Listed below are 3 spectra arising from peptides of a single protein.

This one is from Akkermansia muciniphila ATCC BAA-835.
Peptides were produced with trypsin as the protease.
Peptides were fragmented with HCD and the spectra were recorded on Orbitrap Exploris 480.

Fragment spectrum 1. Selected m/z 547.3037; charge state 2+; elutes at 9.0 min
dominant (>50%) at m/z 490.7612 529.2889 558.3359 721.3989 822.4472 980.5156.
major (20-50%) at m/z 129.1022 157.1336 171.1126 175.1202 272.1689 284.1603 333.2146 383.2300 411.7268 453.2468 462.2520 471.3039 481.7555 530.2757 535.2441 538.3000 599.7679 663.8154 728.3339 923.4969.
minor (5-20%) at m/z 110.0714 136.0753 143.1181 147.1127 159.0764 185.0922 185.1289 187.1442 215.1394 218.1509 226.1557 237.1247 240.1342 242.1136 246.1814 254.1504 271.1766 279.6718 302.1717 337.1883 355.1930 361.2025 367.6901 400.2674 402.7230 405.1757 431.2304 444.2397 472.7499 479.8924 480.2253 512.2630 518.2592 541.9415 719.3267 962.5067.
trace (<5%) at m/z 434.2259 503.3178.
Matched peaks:
- 136.0753: Y immonium
- 143.1181: a2
- 159.0764: internal-GT
- 171.1126: b2
- 175.1202: y1
- 226.1557: internal-KP
- 254.1504: b3-H2O
- 272.1689: y2
- 279.6718: y5²⁺
- 355.1930: b4-H2O
- 361.2025: y6²⁺
- 400.2674: y3
- 411.7268: b8²⁺
- 453.2468: y8-H2O²⁺
- 462.2520: y8²⁺
- 471.3039: y4
- 481.7555: y9-H2O²⁺
- 490.7612: y9²⁺
- 518.2592: b5-H2O
- 538.3000: parent-H2O²⁺
- 558.3359: y5
- 721.3989: y6
- 923.4969: y8
- 962.5067: y9-H2O
- 980.5156: y9
Sequence: IGTTYSAKPR
Estimated confidence: 99%
Competing matches: -

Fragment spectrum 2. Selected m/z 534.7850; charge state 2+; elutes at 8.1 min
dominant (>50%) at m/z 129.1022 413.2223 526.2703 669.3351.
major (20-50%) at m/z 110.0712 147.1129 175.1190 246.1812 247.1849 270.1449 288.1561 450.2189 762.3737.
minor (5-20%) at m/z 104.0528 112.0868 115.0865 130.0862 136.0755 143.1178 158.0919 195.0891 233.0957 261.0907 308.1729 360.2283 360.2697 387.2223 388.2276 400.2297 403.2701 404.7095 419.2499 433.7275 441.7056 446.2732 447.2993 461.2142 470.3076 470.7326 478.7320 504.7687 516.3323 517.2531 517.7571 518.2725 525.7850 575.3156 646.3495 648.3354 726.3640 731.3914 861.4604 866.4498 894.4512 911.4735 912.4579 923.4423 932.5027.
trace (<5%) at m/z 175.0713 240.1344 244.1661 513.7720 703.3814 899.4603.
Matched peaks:
- 112.0868: R-NH3 immonium
- 136.0755: Y immonium
- 158.0919: y1-NH3
- 175.1190: y1
- 400.2297: b3
- 404.7095: y6-NH3²⁺
- 413.2223: y6²⁺
- 470.7326: y7²⁺
- 526.2703: parent-NH3²⁺
- 669.3351: y5
- 866.4498: a7
- 894.4512: b7
- 923.4423: y7-NH3
Sequence: KDRPAYYR
Estimated confidence: 99%
Competing matches: -

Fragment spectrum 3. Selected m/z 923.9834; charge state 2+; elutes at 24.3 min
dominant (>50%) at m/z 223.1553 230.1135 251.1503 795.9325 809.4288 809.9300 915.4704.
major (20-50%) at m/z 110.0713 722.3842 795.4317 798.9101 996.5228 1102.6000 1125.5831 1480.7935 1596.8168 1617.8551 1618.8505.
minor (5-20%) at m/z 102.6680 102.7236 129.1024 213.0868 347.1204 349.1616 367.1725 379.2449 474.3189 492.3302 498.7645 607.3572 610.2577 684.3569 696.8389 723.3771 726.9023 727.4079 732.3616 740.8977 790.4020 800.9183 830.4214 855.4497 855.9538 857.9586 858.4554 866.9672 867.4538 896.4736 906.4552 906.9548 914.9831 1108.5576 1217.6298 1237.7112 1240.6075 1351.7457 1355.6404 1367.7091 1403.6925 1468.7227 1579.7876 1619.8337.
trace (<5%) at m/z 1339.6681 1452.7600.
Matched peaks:
- 110.0713: H immonium
- 213.0868: y2-NH3
- 223.1553: a2
- 230.1135: y2
- 251.1503: b2
- 349.1616: y3-H2O
- 367.1725: y3
- 379.2449: b3
- 474.3189: b4-H2O
- 492.3302: b4
- 607.3572: b5
- 610.2577: y5
- 722.3842: b6
- 740.8977: b12²⁺
- 790.4020: y13-NH3²⁺
- 798.9101: y13²⁺
- 800.9183: b13-NH3²⁺
- 809.4288: b13²⁺
- 809.9300: b13²⁺ 13C
- 855.4497: y14²⁺
- 855.9538: y14²⁺ 13C
- 857.9586: b14²⁺
- 858.4554: b14²⁺ 13C
- 914.9831: parent-H2O²⁺
- 915.4704: parent-NH3²⁺
- 1108.5576: y9-NH3
- 1125.5831: y9
- 1237.7112: b10
- 1240.6075: y10
- 1351.7457: b11
- 1355.6404: y11
- 1468.7227: y12
- 1480.7935: b12
- 1579.7876: y13-NH3
- 1596.8168: y13
- 1617.8551: b13
- 1618.8505: b13 13C
Sequence: HIKLDDFRVINEHPN
Estimated confidence: 99%
Competing matches: -

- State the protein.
  Uncharacterized protein (Amuc_0326, B2UMW0).

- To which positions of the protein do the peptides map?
  IGTTYSAKPR (287-296), KDRPAYYR (349-356), HIKLDDFRVINEHPN (357-371).

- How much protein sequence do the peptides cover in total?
  Sequence coverage: 33/371 residues, 9%.